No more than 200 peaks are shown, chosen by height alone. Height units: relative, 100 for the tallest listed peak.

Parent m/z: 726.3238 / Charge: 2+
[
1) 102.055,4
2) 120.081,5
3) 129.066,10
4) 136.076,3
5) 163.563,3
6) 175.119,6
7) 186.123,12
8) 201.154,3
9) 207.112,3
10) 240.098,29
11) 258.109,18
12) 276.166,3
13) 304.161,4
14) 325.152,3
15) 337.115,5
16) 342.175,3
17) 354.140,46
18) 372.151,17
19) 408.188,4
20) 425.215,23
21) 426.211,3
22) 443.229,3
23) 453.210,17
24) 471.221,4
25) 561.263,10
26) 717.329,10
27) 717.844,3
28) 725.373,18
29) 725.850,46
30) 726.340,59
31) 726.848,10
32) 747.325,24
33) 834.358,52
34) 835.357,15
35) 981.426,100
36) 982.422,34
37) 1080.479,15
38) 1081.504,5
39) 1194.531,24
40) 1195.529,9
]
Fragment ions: 175.119 is y1; 304.161 is y2; 561.263 is y4; 747.325 is y6; 834.358 is y7; 981.426 is y8; 1194.531 is y10; 258.109 is b2; 372.151 is b3; 471.221 is b4; 240.098 is b2-H2O; 354.140 is b3-H2O; 453.210 is b4-H2O; 102.055 is a1; 342.175 is int QNV; 120.081 is immonium F; 835.357 is y7 13C; 982.422 is y8 13C; 1195.529 is y10 13C
Best hit: EQNVFSGEQEER
Est. probability: 0.99
Modified residues: none | Calculated monoisotopic mass: 1450.6325 Da | Error: +0.4 ppm | Matched intensity: 63% | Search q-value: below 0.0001 | Precursor neutral mass: 1450.633 Da

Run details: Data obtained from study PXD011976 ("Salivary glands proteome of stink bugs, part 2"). Taxon: Nezara viridula. Experimental condition: material: salivary glands; sex and stage: mature female; extract: soluble protein extract, trypsin digest. Proteolysis: trypsin. The data come from Q Exactive Plus.